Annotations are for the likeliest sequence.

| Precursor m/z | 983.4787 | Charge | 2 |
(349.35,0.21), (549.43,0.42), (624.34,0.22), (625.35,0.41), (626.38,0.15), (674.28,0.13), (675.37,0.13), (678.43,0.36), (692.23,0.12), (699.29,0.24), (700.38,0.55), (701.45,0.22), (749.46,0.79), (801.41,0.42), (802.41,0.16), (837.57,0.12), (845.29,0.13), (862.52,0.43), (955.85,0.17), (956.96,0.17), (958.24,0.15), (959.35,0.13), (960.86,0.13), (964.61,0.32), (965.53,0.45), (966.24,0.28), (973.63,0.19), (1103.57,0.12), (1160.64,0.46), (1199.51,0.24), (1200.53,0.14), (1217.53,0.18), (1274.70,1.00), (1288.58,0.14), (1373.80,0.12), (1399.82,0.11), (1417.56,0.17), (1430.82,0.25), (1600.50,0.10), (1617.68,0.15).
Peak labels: y3 349.35, y5 549.43, y6 678.43, y7 749.46, y8 862.52, y10 1103.57, y11 1160.64, y12 1274.70, y13 1373.80, y14 1430.82, y16²⁺ 837.57, b6 692.23, b11 1217.53, b12 1288.58, b13 1417.56, b15 1617.68, y9-NH3 973.63, b6-H2O 674.28, b6-NH3 675.37, b8-H2O 845.29
Best match: EYNEGVNGLQIAESISSR (confidence 99%)
Explained intensity: 54% | Bonds covered: 11 of 17 | From protein: Threonine--tRNA ligase (thrS, Q8AAP2) | Protein's organism: Bacteroides thetaiotaomicron | Neutral mass: 1964.943 Da

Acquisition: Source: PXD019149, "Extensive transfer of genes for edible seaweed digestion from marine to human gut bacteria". The analysed material came from Bacteroides thetaiotaomicron. Sample details: strain: 3731. Proteins were cut into peptides with trypsin. The measurements were made on LTQ Orbitrap Classic. The fragment scans are low resolution (about ±0.5 m/z).